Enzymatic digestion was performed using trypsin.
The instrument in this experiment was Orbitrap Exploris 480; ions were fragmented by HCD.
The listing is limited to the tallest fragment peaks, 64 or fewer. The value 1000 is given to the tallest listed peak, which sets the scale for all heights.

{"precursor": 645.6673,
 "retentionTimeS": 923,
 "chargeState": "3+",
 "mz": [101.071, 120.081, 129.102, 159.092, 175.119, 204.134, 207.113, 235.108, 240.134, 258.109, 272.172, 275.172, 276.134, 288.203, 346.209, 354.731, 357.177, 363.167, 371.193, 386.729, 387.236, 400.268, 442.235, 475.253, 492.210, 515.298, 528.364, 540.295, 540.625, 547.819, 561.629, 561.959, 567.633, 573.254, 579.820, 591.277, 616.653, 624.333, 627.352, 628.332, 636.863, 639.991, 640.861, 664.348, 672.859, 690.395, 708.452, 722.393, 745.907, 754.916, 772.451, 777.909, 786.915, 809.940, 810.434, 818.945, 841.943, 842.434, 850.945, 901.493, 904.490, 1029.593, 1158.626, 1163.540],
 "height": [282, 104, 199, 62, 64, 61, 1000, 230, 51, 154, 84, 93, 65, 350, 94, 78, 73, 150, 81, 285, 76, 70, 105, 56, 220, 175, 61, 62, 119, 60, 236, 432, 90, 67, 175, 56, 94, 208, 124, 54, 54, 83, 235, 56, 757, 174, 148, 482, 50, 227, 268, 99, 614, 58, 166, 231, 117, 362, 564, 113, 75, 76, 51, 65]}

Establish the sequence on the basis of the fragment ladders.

With m/z 645.6673 and charge 3+, the precursor has a neutral mass of 1933.980 Da.

y series, reading in from the C-terminus, initial value water plus a proton (19.018):
y1 175.119: +156.101 = R
y2 272.172: +97.053 = P
y3 400.268: +128.096 = K
y4 528.364: +128.096 = K
y6 772.451: +244.087 = a gap that fits D + E, or M(+15.99) + P (order open)
y7 901.493: +129.042 = E
y8 1029.593: +128.100 = K
y9 1158.626: +129.033 = E
Beyond the last y ion, up to the whole peptide (MH+): 776.36 = an unread stretch

b series, read from the N-terminus, beginning at a proton (1.007):
b2 235.108: +234.101 = a gap that fits A + Y, or F + S, or H + P (order open)
b3 363.167: +128.059 = Q
b4 492.210: +129.043 = E
b5 591.277: +99.067 = V
b(n) 1163.540: +572.263 = an unread stretch

The complement of y 1158.626 lies 186.09 from b 591.277: W

What the steps support is (234.101 Da)QEVWEKE(244.087 Da)KKPR; they leave the rest open.

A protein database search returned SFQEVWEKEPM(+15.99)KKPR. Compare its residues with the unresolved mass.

The gap of 234.101 is SF, calculated 234.100.
The gap of 244.087 is PM(+15.99), calculated 244.088.
Whole peptide: calculated 1933.972 Da, measured 1933.980.

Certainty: high, 99%
Peak assignments: 101.07 [imm(Q)], 120.08 [imm(F)], 159.09 [imm(W)], 175.12 [y1], 207.11 [a2], 235.11 [b2], 258.11 [internal QE], 272.17 [y2], 276.13 [internal FQ], 354.73 [y6-CH4SO^2], 357.18 [internal QEV], 363.17 [b3], 386.73 [y6^2], 400.27 [y3], 492.21 [b4], 515.30 [y8^2], 528.36 [y4], 547.82 [y9-CH4SO^2], 567.63 [y13^3], 579.82 [y9^2], 591.28 [b5], 616.65 [y14^3], 624.33 [precursor-CH4SO^3], 639.99 [precursor-NH3^3], 640.86 [y10-CH4SO^2], 664.35 [y10-NH3^2], 672.86 [y10^2], 690.40 [y11-CH4SO^2], 708.45 [y6-CH4SO], 722.39 [y11^2], 754.92 [y12-CH4SO^2], 772.45 [y6], 777.91 [y12-H2O^2], 786.92 [y12^2], 818.95 [y13-CH4SO^2], 841.94 [y13-H2O^2], 842.43 [y13-NH3^2], 850.95 [y13^2], 901.49 [y7], 1029.59 [y8], 1158.63 [y9], 1163.54 [b9]